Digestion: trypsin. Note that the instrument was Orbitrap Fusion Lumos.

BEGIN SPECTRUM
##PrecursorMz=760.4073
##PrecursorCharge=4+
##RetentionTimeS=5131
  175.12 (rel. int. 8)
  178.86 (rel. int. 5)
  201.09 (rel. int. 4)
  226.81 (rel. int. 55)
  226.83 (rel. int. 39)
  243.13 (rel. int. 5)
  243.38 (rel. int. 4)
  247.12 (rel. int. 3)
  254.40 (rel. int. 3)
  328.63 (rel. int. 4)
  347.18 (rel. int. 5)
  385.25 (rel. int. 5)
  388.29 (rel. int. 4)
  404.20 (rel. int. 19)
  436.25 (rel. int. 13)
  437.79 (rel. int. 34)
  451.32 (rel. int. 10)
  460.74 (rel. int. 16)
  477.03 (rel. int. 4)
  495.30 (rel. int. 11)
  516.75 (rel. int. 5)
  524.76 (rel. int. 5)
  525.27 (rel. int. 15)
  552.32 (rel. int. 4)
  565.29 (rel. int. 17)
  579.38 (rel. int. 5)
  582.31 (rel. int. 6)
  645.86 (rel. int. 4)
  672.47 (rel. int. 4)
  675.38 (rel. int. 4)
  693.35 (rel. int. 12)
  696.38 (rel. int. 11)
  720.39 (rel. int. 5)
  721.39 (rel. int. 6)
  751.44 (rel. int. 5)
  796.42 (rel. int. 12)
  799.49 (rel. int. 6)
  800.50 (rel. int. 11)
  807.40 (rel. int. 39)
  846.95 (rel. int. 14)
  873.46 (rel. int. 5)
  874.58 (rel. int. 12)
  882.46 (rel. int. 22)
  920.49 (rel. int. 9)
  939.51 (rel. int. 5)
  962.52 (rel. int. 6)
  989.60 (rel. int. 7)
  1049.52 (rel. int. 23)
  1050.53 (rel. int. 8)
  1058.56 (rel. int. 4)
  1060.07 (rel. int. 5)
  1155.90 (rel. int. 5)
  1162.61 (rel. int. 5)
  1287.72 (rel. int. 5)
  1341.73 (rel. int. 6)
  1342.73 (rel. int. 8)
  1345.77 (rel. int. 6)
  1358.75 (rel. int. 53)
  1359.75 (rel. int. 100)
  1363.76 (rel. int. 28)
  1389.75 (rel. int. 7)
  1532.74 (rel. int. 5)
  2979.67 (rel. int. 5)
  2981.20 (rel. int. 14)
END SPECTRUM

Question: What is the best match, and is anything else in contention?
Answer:
- [TMTpro]-MEQNLELLATAETWDN[Deamidated]GK[TMTpro]PIR (prob. 0.99)

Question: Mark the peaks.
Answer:
- 175.12: y1
- 385.25: y3
- 436.25: b1
- 437.79: y5++
- 495.30: y6++
- 565.29: b2
- 645.86: y8++
- 693.35: b3
- 696.38: y9++
- 796.42: y11++
- 807.40: b4
- 846.95: y12++
- 873.46: y13-H2O++
- 874.58: y5
- 882.46: y13++
- 920.49: b5
- 989.60: y6
- 1049.52: b6
- 1060.07: y16++
- 1162.61: b7